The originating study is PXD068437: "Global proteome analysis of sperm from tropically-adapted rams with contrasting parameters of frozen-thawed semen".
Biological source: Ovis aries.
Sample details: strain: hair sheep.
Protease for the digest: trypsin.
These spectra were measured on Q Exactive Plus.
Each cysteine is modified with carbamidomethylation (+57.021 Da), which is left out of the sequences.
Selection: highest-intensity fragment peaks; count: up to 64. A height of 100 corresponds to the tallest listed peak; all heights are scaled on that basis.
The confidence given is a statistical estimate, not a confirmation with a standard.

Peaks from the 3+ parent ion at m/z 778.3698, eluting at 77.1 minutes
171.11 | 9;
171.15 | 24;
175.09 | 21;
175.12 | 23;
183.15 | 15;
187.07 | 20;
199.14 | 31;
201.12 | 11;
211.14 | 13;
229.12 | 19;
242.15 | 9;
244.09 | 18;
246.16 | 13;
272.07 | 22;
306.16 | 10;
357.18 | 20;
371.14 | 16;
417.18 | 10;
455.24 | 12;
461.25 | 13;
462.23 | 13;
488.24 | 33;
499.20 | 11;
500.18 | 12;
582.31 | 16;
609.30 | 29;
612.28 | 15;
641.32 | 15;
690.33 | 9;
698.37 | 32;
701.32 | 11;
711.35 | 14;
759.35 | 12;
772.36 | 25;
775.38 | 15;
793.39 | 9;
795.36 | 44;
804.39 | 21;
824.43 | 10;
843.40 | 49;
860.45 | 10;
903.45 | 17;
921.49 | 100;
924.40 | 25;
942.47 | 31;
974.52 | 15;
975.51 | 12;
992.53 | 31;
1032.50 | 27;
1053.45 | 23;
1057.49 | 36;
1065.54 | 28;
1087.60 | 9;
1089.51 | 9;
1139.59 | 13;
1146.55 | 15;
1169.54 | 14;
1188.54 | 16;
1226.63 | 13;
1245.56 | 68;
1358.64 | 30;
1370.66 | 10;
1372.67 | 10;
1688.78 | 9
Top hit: QCVELFGEGSSFAPLECFKK
Estimated confidence: probable, 90%
Modifications: only the fixed ones; Formula: C104H157N25O32S2; Theoretical neutral mass: 2332.0868 Da; Mass error: +0.3 ppm; Explained intensity: 32%; Bonds covered: 7 of 19; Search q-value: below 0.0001
Fragment matches:
y7	921.49
y15-H2O++	843.40
y8	992.53
prec-H2O+++	772.36
b2-NH3	272.07
int GEG	244.09
b3-NH3	371.14
y4	582.31
b5-H2O	612.28
int PLECFK	775.38
y8-H2O	974.52
y5	711.35
y10	1226.63
y7++	461.25
y9	1139.59
b4-NH3	500.18
b6-H2O	759.35
b4-H2O	499.20
y6	824.43
Another precursor seems to contribute: LDQLIYIPLPDEK (2+), giving b2 229.12, b3 357.18, y4 488.24, y6 698.37, y9 1087.60